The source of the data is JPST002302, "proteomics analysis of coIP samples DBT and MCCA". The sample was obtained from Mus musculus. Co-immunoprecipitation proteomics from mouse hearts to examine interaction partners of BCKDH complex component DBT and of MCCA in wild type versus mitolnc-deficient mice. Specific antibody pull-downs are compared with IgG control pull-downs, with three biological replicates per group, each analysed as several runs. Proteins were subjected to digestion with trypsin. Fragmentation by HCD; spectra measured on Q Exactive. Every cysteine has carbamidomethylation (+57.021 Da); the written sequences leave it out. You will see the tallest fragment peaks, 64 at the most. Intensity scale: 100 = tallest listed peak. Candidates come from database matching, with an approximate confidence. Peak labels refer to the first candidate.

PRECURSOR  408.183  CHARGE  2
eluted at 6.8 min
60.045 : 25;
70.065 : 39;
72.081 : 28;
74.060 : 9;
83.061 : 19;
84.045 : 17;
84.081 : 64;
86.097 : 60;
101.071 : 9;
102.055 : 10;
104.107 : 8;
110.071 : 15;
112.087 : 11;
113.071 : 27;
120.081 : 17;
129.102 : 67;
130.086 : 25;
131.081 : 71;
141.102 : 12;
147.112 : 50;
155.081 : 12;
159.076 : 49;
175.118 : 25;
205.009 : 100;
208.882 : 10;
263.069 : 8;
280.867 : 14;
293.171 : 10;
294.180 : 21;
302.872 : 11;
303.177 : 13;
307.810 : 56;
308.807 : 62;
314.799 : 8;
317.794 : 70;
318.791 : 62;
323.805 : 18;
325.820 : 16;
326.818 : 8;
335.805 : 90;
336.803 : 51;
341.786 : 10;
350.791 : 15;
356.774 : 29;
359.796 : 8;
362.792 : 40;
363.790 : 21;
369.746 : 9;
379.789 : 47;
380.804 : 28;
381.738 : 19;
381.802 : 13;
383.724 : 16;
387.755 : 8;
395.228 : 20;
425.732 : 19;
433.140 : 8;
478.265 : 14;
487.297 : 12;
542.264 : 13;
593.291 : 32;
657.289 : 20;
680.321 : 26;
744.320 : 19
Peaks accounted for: 60.045 = imm. S, 74.060 = imm. T, 84.081 = imm. K-NH3, 120.081 = imm. F, 129.102 = y1-H2O, 130.086 = y1-NH3, 131.081 = a2, 147.112 = y1, 159.076 = b2, 294.180 = y2, 395.228 = y3, 478.265 = y4-CH4SO, 542.264 = y4, 593.291 = y5-CH4SO, 657.289 = y5, 680.321 = y6-CH4SO, 744.320 = y6
Likeliest peptide: ASDM(ox)TFK (prob. 99%)
PTMs: oxidation on M4; Matched intensity: 31%; Bonds covered: 6 of 6; Source protein: Myosin-6 (Myh6, Q02566); Residues: 544-550; Species: Mus musculus; Order not fixed by the main ion series: none